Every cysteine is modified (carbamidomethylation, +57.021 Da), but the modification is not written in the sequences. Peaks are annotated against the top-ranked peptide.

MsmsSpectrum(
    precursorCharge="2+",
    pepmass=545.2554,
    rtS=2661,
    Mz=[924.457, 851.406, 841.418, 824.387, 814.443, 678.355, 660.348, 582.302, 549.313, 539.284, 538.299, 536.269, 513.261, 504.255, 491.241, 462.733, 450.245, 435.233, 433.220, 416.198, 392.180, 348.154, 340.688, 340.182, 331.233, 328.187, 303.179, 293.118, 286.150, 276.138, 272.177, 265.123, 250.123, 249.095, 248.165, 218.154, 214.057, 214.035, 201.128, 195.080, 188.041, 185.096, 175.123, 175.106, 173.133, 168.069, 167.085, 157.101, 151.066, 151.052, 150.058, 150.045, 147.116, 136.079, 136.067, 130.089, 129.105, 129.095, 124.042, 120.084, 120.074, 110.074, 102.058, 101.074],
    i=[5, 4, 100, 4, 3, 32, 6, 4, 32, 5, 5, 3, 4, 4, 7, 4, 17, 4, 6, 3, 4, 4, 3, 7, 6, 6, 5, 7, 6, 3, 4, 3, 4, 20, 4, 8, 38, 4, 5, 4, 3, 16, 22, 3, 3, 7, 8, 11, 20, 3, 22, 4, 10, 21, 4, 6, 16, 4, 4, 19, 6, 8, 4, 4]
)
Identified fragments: y2 (303.179), y3 (450.245), y4 (549.313), y5 (678.355), y6 (841.418), y2-NH3 (286.150), y3-NH3 (433.220), y5-H2O (660.348), y6-NH3 (824.387), y7-CH4SO (924.457), b3-CH4SO (348.154), int. YEV (392.180)
Sequence: TM(ox)YEVFQR
Chance of being right: 0.99
Modifications: oxidation on M2
Chemical formula: C48H72N12O15S
Intensity explained: 35%
Backbone bonds with an ion: 5 of 7
Protein's organism: Homo sapiens
Residues whose order the peaks leave open: T1-M2, Q7-R8

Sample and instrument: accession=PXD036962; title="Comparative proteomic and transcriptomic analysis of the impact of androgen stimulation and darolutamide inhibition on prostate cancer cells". The sample was obtained from Homo sapiens. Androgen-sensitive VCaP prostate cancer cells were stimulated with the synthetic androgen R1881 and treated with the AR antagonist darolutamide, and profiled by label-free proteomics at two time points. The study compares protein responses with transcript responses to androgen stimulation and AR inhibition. Sample conditions: strain: VCaP; material: prostate cancer cell line. Protein cleavage by trypsin. Fragment spectra were generated by HCD and measured on Q Exactive Plus.